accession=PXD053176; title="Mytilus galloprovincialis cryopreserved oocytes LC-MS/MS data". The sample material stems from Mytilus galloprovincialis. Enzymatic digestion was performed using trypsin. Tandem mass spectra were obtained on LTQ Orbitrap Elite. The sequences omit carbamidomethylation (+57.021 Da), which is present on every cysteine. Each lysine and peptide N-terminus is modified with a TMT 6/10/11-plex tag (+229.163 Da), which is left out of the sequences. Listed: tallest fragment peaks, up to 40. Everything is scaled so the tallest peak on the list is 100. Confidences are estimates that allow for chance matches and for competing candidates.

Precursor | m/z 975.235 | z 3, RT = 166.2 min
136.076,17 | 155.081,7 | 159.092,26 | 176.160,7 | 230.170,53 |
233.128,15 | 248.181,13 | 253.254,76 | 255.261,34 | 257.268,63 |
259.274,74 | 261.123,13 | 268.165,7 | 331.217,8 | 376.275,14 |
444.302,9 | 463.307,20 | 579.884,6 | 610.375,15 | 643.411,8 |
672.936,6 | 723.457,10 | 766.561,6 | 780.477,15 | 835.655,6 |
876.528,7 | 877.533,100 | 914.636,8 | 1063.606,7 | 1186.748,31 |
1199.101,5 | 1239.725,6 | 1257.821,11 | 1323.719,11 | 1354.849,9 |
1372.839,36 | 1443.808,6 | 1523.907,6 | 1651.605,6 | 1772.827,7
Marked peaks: 136.08 is immonium Y, 155.08 is int. PG, 159.09 is immonium W, 230.17 is tag ion, 233.13 is int. PY-CO, 261.12 is int. PY, 268.17 is int. PGL, 331.22 is b1, 376.28 is y1, 444.30 is b2, 463.31 is y2, 610.38 is y3, 643.41 is b8^2, 723.46 is y4, 780.48 is y5, 877.53 is y6, 914.64 is b4, 1063.61 is y7, 1186.75 is b7, 1323.72 is y9, 1354.85 is b9-H2O, 1372.84 is b9
Peptide call: TILKASNVSVEPYWPGLFSK (near certain)
Monoisotopic mass: 2922.6828 Da
Explained intensity: 56%
Cleavages seen: 14 of 19
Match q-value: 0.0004
Protein: Large ribosomal subunit protein P1 (MGAL_10B003333, A0A8B6BTE6)
Location: 30-49
Protein's organism: Mytilus galloprovincialis
Precursor neutral mass: 2922.683 Da
Order not shown by the fragments: L3-K4, A5-N7, V10-E11, P12-Y13